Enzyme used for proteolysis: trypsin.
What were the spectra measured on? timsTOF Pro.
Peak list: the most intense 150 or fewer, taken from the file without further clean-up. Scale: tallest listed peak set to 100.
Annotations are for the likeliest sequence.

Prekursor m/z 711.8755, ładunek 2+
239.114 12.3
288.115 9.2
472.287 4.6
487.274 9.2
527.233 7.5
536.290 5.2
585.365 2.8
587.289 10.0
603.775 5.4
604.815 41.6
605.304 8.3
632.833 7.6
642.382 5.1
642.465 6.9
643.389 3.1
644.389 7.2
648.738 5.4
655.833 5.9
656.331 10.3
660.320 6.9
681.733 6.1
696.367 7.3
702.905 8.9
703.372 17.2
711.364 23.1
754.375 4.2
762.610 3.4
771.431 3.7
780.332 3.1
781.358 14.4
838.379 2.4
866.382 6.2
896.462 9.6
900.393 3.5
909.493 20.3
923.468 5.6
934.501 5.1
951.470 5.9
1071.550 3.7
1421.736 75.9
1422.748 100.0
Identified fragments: 472.29 is y4, 585.37 is y5 +L, 642.38 is y6 +G, 771.43 is y7 +E, 1071.55 is y9 +YH, 536.29 is y9^2+, 604.82 is y10^2+ +H, 781.36 is b6, 838.38 is b7 +G, 951.47 is b8 +L, 923.47 is a8, 703.37 is precursor-NH3^2+, 1422.75 is precursor, 643.39 is y6 isotope
Rank 1: LTHYHEGLPVTR
Chance of being right: 0.99
Modified residues: none
Mass error: -3.6 ppm
Intensity explained: 43%
Cleavages seen: 6 of 11
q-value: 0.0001